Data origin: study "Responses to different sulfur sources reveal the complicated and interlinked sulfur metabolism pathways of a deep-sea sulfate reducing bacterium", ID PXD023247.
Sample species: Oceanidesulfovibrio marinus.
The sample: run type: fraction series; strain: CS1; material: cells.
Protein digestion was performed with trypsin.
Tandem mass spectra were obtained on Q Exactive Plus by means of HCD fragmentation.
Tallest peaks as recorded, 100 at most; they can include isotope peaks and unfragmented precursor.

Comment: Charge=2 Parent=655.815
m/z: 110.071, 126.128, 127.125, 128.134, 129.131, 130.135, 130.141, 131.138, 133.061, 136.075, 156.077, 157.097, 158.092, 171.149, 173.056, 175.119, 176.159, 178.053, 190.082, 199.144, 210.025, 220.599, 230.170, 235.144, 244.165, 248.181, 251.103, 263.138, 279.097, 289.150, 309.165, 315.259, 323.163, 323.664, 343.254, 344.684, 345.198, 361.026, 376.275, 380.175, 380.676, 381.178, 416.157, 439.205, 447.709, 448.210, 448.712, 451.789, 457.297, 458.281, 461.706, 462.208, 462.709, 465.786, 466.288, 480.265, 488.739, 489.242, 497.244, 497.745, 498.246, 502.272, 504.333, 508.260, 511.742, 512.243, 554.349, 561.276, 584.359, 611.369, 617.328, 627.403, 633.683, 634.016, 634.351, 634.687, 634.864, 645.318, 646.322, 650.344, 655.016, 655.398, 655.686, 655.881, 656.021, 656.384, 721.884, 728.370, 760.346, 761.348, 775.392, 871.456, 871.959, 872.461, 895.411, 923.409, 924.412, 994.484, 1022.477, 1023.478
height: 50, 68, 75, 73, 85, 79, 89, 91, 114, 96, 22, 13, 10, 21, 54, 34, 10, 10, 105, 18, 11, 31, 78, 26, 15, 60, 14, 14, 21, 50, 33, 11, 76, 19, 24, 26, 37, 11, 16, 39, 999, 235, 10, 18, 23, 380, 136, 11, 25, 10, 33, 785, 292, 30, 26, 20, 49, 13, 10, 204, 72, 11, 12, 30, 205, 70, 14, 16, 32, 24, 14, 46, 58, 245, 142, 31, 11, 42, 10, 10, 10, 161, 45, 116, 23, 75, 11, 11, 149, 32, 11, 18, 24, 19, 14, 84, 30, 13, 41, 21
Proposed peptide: [+229.1629]-DYHDYVVGN [0.99]
Bonds covered: 8 of 8 | Measured neutral mass: 1309.615 Da | Specificity: one end was not made by the enzyme | Residues the ladder does not order: none
Matched peaks:
* 110.071 = immonium H
* 126.128 = reporter ion
* 127.125 = reporter ion
* 128.134 = reporter ion
* 129.131 = reporter ion
* 130.135 = reporter ion
* 130.141 = reporter ion
* 131.138 = reporter ion
* 133.061 = y1+
* 136.075 = immonium Y
* 157.097 = internal VG
* 171.149 = internal VV-CO
* 173.056 = y2-NH3+
* 190.082 = y2+
* 199.144 = internal VV
* 230.170 = intact tag
* 235.144 = internal YV-CO
* 251.103 = internal DY-CO
* 263.138 = internal YV
* 279.097 = internal DY
* 289.150 = y3+
* 345.198 = b1+
* 380.676 = b4++
* 381.178 = b4++ 13C
* 416.157 = internal YHD
* 462.208 = b5++
* 462.709 = b5++ 13C
* 480.265 = a2+
* 508.260 = b2+
* 511.742 = b6++
* 512.243 = b6++ 13C
* 561.276 = b7++
* 617.328 = a3+
* 645.318 = b3+
* 646.322 = b3+ 13C
* 760.346 = b4+
* 761.348 = b4+ 13C
* 895.411 = a5+
* 923.409 = b5+
* 924.412 = b5+ 13C
* 994.484 = a6+
* 1022.477 = b6+
* 1023.478 = b6+ 13C